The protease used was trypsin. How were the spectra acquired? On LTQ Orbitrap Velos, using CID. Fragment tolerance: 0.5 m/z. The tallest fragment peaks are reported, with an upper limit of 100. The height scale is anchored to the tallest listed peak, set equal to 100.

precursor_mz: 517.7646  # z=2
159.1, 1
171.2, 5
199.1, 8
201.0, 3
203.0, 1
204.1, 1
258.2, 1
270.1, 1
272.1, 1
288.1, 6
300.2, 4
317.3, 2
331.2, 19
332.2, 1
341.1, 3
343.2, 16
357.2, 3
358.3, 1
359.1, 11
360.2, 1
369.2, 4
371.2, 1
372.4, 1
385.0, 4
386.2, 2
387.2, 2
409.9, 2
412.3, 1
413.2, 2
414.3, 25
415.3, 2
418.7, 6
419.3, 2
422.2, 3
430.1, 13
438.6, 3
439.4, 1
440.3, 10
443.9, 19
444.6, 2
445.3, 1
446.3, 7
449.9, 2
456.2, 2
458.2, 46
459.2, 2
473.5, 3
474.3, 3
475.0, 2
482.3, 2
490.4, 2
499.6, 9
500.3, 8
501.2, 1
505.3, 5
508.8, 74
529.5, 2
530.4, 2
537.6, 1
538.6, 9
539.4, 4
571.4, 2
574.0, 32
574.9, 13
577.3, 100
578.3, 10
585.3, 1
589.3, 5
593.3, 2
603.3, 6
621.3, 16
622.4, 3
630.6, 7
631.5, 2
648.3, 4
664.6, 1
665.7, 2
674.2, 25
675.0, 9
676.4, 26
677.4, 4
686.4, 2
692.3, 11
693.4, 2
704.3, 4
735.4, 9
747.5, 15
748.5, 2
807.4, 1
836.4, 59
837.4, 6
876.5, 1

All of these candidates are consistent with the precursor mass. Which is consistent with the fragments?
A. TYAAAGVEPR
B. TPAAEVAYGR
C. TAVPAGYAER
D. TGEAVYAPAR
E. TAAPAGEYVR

Candidate D, TGEAVYAPAR. Matching the b and y ions to the spectrum gives 2 for A, 5 for B, 4 for C, 13 for D and 2 for E.

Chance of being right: 0.99
What each peak is: b3 = 288.1 | a4 = 331.2 | b4-H2O = 341.1 | y3 = 343.2 | b4 = 359.1 | b4 isotope = 360.2 | y4 = 414.3 | y4 isotope = 415.3 | b5-H2O = 440.3 | b5 = 458.2 | b5 isotope = 459.2 | precursor-H2O^2+ = 508.8 | y5 = 577.3 | y5 isotope = 578.3 | a6 = 593.3 | b6-H2O = 603.3 | b6 = 621.3 | b6 isotope = 622.4 | y6 = 676.4 | y6 isotope = 677.4 | b7 = 692.3 | b7 isotope = 693.4 | y7 = 747.5 | y7 isotope = 748.5